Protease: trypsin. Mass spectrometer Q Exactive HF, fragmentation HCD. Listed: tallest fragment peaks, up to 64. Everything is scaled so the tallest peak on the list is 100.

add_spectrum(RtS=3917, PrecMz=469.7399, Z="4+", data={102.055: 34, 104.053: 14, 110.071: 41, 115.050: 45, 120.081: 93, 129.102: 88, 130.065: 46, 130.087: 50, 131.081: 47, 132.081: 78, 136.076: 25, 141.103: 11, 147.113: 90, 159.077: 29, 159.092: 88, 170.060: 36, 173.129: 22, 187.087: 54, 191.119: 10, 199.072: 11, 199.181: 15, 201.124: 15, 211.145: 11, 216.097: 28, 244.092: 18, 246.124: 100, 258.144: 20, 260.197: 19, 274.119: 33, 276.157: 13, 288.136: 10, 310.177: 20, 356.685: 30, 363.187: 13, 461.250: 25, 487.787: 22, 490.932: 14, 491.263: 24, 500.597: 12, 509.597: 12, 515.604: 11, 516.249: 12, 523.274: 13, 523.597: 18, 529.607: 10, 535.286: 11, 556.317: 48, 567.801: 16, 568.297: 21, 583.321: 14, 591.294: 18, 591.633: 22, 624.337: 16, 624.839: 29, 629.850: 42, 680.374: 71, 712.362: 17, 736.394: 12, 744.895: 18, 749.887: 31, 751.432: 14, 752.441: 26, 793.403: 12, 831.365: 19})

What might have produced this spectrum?
SWNETFHARLASLSEK (very strong)

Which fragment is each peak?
{"102.055": "Imm-E", "110.071": "Imm-H", "120.081": "Imm-F", "129.102": "y1-18", "130.087": "y1-17", "131.081": "int AS-28", "147.113": "y1", "159.077": "int AS", "159.092": "Imm-W", "173.129": "int SL-28", "201.124": "int SL", "216.097": "int NE-28", "244.092": "int NE", "246.124": "a2", "258.144": "y2-18", "274.119": "b2", "276.157": "y2", "363.187": "y3", "487.787": "y9^2", "556.317": "y10^2", "629.850": "y11^2", "680.374": "y12^2", "744.895": "y13^2", "793.403": "y14-17^2"}

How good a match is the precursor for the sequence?
The calculated value is m/z 469.7392, and the resulting error is +1.6 ppm.